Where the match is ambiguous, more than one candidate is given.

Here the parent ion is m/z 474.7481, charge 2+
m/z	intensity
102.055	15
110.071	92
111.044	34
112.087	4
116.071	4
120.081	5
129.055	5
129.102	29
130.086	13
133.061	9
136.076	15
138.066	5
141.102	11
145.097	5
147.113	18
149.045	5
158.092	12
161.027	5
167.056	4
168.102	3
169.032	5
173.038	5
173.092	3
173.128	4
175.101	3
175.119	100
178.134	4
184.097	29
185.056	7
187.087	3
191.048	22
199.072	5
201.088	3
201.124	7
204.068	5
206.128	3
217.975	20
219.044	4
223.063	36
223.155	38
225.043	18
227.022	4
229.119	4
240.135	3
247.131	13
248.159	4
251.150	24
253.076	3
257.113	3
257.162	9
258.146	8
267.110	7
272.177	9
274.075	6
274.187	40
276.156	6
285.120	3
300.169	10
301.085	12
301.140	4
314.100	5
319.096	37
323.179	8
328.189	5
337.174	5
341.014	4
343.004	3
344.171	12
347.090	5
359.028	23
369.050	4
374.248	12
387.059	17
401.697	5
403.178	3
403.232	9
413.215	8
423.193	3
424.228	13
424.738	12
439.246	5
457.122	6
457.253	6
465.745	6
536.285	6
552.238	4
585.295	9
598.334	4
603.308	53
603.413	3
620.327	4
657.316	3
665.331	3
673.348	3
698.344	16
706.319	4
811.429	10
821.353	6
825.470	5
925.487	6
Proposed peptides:
1. HLGK[Succinyl]HEK | 55%
2. something else | 45%
Neutral mass: 947.482 Da
Ions assigned:
102.055 → imm E
110.071 → imm H
129.102 → y1-H2O+
130.086 → y1-NH3+
147.113 → y1+
223.155 → a2+
251.150 → b2+
258.146 → y2-H2O+
276.156 → y2+
337.174 → b5++
401.697 → b6++
413.215 → y3+
465.745 → parent-H2O++
536.285 → b4+
552.238 → int(GK[Succinyl]HE)
673.348 → b5+
698.344 → y5+
811.429 → y6+

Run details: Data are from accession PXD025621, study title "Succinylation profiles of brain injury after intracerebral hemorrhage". Taxon: Mus musculus. Sample conditions: strain: C57BL/6; material: brain tissue; treatment: sham (saline injection); time: 3 days after surgery; extract: succinyllysine-enriched peptides. Proteolysis: trypsin. Recorded with HCD fragmentation (instrument: Q Exactive HF).